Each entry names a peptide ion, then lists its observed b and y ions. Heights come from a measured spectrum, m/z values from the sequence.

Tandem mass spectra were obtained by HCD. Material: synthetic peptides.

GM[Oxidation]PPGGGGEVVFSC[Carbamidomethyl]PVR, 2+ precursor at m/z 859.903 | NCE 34
- mz[175.119]=100 [y1]
- mz[205.064]=50 [b2]
- mz[274.187]=8 [y2]
- mz[371.240]=19 [y3]
- mz[399.170]=6 [b4]
- mz[1149.572]=14 [y10]
- mz[1206.594]=23 [y11]
- mz[1263.615]=22 [y12]
- mz[1320.636]=30 [y13]

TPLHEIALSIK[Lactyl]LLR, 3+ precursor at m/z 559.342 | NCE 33
- mz[175.119]=30 [y1]
- mz[199.108]=3 [b2]
- mz[288.203]=25 [y2]
- mz[289.650]=4 [b5++]
- mz[301.205]=9 [y4++]
- mz[346.192]=4 [b6++]
- mz[357.747]=10 [y5++]
- mz[381.711]=6 [b7++]
- mz[401.287]=44 [y3]
- mz[449.251]=8 [b4]
- mz[578.293]=22 [b5]
- mz[601.403]=100 [y4]
- mz[691.377]=22 [b6]
- mz[714.487]=44 [y5]
- mz[762.414]=48 [b7]
- mz[801.519]=82 [y6]
- mz[875.499]=13 [b8]
- mz[914.603]=14 [y7]
- mz[962.531]=10 [b9]
- mz[985.640]=9 [y8]
- mz[1075.615]=3 [b10]

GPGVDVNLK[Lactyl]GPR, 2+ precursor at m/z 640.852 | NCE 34
- mz[155.081]=23 [b2]
- mz[175.119]=23 [y1]
- mz[212.103]=28 [b3]
- mz[311.171]=9 [b4]
- mz[329.193]=19 [y3]
- mz[426.198]=7 [b5]
- mz[529.309]=15 [y4]
- mz[563.814]=3 [y10++]
- mz[612.341]=7 [y11++]
- mz[642.393]=12 [y5]
- mz[756.436]=33 [y6]
- mz[855.505]=32 [y7]
- mz[970.532]=100 [y8]
- mz[1069.600]=12 [y9]
- mz[1126.621]=37 [y10]